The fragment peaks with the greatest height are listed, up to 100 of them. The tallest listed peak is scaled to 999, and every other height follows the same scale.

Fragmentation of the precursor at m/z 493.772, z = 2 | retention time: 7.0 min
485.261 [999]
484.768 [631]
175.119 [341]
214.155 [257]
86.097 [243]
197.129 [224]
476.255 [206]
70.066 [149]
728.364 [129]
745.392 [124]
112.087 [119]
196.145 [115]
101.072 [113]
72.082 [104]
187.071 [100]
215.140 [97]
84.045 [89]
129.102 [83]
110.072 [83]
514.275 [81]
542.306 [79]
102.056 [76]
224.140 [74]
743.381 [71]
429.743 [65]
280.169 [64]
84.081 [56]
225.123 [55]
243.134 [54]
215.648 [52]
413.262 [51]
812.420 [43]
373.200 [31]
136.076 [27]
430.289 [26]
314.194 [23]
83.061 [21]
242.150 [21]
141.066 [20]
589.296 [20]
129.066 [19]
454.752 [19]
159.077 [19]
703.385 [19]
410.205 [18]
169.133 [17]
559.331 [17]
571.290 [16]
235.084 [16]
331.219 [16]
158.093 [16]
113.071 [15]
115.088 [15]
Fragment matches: y1 175.119; y2 331.219; y3 430.289; y4 559.331; y4^2+ 280.169; y6 745.392; y6^2+ 373.200; y7^2+ 429.743; b2 242.150; b7 812.420; y1-NH3 158.093; y2-NH3 314.194; y3-NH3 413.262; y4-NH3 542.306; y6-NH3 728.364; b2-H2O 224.140; b2-NH3 225.123; b4-H2O 410.205; a1 101.072; a2 214.155; precursor-H2O^2+ 484.768; precursor-NH3^2+ 485.261; internal GE-CO 159.077; internal GE 187.071; Imm-V 72.082; Imm-E-H2O 84.045; Imm-L/I 86.097; Imm-E 102.056; Imm-R-NH3 112.087
First choice: QLGEEVRR
Posterior probability: 99%
Modified residues: none | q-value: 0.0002 | Protein: DUF8173 domain-containing protein (MXAN_3961, Q1D5D2)

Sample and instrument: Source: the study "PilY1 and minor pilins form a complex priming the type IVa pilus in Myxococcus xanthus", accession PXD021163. The specimen is from Myxococcus xanthus DK 1622. Conditions of this sample: strain: DK1622 derivative. Cleavage enzyme: trypsin. Tandem mass spectra were obtained on Q Exactive.